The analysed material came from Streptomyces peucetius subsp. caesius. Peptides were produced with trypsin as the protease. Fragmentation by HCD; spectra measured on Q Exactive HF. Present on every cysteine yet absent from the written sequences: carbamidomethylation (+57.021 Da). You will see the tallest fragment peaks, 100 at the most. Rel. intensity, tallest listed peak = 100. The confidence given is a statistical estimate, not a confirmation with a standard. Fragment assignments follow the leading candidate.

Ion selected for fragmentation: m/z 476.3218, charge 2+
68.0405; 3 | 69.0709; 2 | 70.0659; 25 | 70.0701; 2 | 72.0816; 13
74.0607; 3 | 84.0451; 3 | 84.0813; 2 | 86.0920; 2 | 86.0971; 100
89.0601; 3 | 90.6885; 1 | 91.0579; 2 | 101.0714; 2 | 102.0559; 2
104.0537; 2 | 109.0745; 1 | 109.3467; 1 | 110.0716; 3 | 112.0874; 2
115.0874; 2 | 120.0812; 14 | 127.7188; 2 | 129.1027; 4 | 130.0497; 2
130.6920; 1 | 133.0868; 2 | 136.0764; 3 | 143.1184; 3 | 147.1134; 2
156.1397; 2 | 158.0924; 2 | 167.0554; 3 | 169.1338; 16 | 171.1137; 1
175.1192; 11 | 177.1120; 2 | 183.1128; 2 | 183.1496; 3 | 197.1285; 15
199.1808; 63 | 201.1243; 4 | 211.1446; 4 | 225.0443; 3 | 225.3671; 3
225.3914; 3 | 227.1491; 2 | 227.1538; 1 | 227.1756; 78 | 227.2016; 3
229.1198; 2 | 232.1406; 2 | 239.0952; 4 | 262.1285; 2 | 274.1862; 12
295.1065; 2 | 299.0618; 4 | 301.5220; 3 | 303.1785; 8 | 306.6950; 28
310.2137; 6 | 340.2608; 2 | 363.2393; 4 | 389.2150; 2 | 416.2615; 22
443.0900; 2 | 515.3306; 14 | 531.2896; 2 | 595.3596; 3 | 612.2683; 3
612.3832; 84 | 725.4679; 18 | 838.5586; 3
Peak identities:
175.1192 → y1 +R
232.1406 → y2 +G
303.1785 → y3 +A
416.2615 → y4 +L
515.3306 → y5 +V
612.3832 → y6 +P
306.6950 → y6^2
725.4679 → y7 +L
363.2393 → y7^2
838.5586 → y8 +L
227.1756 → b2 +IL
340.2608 → b3 +L
158.0924 → y1-NH3
595.3596 → y6-NH3
199.1808 → a2
169.1338 → internal PV-CO
183.1496 → internal LP-CO
197.1285 → internal PV
211.1446 → internal LP
310.2137 → internal LPV
70.0659 → Imm-P
72.0816 → Imm-V
86.0971 → Imm-L/I
112.0874 → Imm-R-NH3
Putative peptide: ILLPVLAGR 99%
PTMs: none; Formula: C45H82N12O10; Calculated monoisotopic mass: 950.6277 Da; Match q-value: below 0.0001; Measured neutral mass: 950.629 Da; Stretches of unproven order: none